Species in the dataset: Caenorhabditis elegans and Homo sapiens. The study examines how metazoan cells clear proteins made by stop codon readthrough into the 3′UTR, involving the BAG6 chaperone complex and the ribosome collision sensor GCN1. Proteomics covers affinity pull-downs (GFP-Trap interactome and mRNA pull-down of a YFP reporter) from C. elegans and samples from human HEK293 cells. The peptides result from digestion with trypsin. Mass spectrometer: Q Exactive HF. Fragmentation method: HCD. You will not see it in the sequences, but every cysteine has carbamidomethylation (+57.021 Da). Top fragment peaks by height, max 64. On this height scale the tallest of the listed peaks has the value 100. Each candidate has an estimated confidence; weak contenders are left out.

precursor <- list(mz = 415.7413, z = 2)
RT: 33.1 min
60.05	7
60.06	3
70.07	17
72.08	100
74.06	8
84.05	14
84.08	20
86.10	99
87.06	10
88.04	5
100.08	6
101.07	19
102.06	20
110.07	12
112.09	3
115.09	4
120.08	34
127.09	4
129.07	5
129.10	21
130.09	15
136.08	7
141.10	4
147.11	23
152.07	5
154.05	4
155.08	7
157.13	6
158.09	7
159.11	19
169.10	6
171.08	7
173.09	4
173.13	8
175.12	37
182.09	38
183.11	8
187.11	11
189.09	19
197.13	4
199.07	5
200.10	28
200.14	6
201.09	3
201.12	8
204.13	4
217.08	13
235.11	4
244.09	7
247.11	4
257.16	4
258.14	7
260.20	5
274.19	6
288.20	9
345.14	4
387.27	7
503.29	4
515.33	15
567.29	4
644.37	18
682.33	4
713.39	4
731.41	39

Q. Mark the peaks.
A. 72.08 -> Imm-V, 86.10 -> Imm-L/I, 731.41 -> y6, 175.12 -> y1, 102.06 -> Imm-E, 159.11 -> a2, 101.07 -> Imm-Q, 189.09 -> SE-CO internal, 644.37 -> y5, 515.33 -> y4, 84.05 -> Imm-E-H2O, 217.08 -> SE internal, 187.11 -> b2, 158.09 -> y1-NH3, 60.05 -> Imm-S, 387.27 -> y3, 274.19 -> y2, 169.10 -> b2-H2O, 199.07 -> SE-H2O internal, 713.39 -> y6-H2O, 257.16 -> y2-NH3, 345.14 -> SEQ internal, 112.09 -> Imm-R-NH3

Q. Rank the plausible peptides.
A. VSEQLVR (confidence 99%)